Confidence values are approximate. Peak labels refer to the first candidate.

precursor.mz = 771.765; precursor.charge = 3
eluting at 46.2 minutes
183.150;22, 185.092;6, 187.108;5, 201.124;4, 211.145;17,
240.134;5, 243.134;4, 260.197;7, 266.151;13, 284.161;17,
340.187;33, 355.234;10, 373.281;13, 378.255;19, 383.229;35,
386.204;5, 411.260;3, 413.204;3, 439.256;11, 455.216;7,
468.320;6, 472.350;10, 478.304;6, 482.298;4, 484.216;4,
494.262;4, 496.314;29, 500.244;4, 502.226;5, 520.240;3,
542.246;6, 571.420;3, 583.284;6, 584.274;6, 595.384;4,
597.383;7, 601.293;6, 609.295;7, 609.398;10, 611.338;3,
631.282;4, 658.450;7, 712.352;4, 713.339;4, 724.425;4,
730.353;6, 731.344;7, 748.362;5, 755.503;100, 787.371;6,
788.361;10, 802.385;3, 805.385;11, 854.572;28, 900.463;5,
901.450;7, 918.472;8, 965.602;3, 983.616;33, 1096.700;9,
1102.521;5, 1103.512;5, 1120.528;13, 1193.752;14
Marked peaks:
260.20 y2
373.28 y3
472.35 y4
571.42 y5
658.45 y6
755.50 y7
378.26 y7 2+
854.57 y8
983.62 y9
1096.70 y10
1193.75 y11
597.38 y11 2+
187.11 b2
386.20 b4
500.24 b5
601.29 b6
748.36 b7
805.39 b8
918.47 b9
1120.53 b11
965.60 y9-H2O
240.13 b3-H2O
583.28 b6-H2O
730.35 b7-H2O
787.37 b8-H2O
788.36 b8-NH3
900.46 b9-H2O
901.45 b9-NH3
1102.52 b11-H2O
1103.51 b11-NH3
183.15 PL-CO internal
185.09 PS internal
201.12 IS internal
211.15 PL internal
243.13 LE internal
266.15 VPS-H2O internal
284.16 VPS internal
340.19 PLE internal
383.23 VPSV internal
413.20 ISDP internal
439.26 PLEV internal
455.22 DPLE internal
496.31 PSVVI internal
609.40 PSVVII internal
Candidate peptides:
  VSAQNTFGISDPLEVPSVVIIK (0.99)
Modifications: none
Molecular formula: C105H173N25O33
Explained intensity: 85%
Cleavages seen: 17 of 21
Residues the ladder does not order: V1-S2, A3-Q4, S10-D11, I21-K22

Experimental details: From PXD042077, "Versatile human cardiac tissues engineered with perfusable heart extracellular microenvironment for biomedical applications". The sample comes from Sus scrofa domesticus. Recorded for this sample: material: decellularized heart extracellular matrix hydrogel. Peptides were generated by digestion with trypsin. These are HCD spectra acquired on Q Exactive HF.